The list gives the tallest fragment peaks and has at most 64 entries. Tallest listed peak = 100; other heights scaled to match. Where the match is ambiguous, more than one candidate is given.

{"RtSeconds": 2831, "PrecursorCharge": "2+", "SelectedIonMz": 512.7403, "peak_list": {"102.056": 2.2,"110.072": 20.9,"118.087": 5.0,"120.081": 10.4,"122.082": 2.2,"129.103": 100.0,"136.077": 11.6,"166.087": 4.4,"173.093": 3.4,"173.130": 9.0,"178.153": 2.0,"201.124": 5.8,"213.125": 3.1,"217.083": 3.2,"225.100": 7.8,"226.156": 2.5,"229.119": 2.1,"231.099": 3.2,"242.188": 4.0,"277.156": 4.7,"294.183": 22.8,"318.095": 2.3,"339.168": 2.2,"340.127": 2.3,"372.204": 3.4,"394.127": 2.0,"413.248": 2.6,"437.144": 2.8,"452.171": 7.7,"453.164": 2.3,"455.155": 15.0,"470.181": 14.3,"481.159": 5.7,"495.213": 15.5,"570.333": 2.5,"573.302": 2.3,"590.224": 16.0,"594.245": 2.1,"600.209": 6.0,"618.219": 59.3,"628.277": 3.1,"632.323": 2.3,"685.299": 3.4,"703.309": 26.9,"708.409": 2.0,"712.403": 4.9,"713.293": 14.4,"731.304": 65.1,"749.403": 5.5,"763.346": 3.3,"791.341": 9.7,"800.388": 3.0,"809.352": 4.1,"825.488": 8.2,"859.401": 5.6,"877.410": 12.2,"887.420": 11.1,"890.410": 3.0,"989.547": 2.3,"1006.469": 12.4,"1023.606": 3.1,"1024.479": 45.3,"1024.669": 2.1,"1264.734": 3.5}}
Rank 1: HSDDYIKF
Probability correct: 99%
Mods: none
Formula: C47H65N11O15
Theoretical neutral mass: 1023.4662 Da
Precursor error: -0.1 ppm
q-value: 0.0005
From protein: Histone deacetylase 1 (HDAC1, Q13547)
Protein's organism: Homo sapiens
Observed mass: 1023.466 Da
Stretches of unproven order: none
Ions assigned: y1 166.087 | y2 294.183 | y4 570.333 | y6 800.388 | y7 887.420 | b2 225.100 | b3 340.127 | b4 455.155 | b5 618.219 | b6 731.304 | b7 859.401 | y2-NH3 277.156 | b4-H2O 437.144 | b5-H2O 600.209 | b6-H2O 713.293 | a5 590.224 | a6 703.309 | precursor 1024.479 | int(IK) 242.188 | int(SDD) 318.095 | int(DDY) 394.127 | int(SDDY) 481.159 | immonium H 110.072 | immonium F 120.081 | immonium Y 136.077

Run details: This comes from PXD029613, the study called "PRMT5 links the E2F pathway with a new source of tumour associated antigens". Sample origin: Homo sapiens. Recorded for this sample: strain: HCT116; material: colon cancer cells. No digest: the peptides were measured without adding a protease. The experiment used Orbitrap Fusion Lumos as its mass spectrometer.